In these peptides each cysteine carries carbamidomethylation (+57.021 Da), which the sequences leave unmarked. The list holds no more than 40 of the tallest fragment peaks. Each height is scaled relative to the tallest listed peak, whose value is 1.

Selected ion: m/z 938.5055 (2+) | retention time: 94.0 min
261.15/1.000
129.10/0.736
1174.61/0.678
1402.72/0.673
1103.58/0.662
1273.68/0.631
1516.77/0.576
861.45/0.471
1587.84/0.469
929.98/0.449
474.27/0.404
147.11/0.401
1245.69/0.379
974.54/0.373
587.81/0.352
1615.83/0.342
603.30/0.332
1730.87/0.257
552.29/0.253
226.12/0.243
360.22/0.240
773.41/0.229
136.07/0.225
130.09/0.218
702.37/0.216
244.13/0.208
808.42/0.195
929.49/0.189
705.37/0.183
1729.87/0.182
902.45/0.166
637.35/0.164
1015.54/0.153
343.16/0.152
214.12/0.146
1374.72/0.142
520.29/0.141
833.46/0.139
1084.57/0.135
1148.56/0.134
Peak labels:
261.15  y2
129.10  y1-H2O
1174.61  b11
1402.72  b13
1103.58  b10
1273.68  b12
1516.77  b14
861.45  b8
1587.84  a15
929.98  p-NH3++
474.27  y4
147.11  y1
1245.69  a12
974.54  b9
587.81  b11++
1615.83  b15
603.30  y5
1730.87  b16 isotope
552.29  b10++
360.22  y3
773.41  y7
136.07  imm Y
130.09  y1-NH3
702.37  y6
244.13  y2-NH3
808.42  b15++
929.49  p-H2O++
705.37  b6
1729.87  b16
902.45  y8
637.35  b12++
1015.54  y9
343.16  int VEN
214.12  int NV
520.29  b4
833.46  a8
Putative peptide: SRYLGQGVLQ(+0.98)AVENVNK
ID confidence: good
PTMs: deamidation on Q10; Elemental formula: C81H134N24O27; Calculated mass: 1874.9850 Da; Mass error: +6.1 ppm; Intensity explained: 95%; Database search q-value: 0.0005; Neutral mass: 1874.996 Da; Residues the ladder does not order: S1-L4, G5-Q6, G7-V8

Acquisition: Proteins were cut into peptides with trypsin. Fragmentation by HCD; spectra measured on Q Exactive Plus.